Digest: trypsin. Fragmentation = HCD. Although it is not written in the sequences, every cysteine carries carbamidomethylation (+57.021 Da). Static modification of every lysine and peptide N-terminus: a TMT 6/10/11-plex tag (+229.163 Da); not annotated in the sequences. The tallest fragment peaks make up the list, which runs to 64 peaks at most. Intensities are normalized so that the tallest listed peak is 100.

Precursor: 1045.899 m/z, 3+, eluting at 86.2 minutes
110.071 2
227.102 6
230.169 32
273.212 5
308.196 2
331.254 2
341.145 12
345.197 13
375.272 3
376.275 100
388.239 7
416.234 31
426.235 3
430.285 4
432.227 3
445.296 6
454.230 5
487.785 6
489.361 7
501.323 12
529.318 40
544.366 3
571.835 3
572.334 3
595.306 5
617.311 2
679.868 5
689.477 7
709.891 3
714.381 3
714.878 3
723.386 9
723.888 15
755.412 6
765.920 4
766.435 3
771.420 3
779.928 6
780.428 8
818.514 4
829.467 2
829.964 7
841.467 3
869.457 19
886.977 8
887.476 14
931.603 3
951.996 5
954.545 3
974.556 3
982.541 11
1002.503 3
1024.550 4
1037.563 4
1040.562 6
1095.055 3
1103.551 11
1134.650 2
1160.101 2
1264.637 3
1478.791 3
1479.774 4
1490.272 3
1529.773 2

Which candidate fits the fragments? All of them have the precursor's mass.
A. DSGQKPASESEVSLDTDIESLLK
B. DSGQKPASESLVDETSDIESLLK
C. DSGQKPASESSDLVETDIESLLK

B
b and y ions that find a matching peak: 13 for A, 17 for B and 13 for C.

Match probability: 99%
Matched peaks:
ion	m/z
y1+	376.275
y2+	489.361
y4+	689.477
y5+	818.514
y6+	931.603
y11+	1478.791
b1+	345.197
b2+	432.227
b4+	617.311
b5+	974.556
b5++	487.785
b7++	571.835
b9++	679.868
b10++	723.386
b11++	779.928
b12++	829.467
b13++	886.977
y12-H2O++	780.428
b10-H2O++	714.381
b10-NH3++	714.878
b11-NH3++	771.420
intact tag	230.169
b7++ isotope	572.334
b10++ isotope	723.888
b13++ isotope	887.476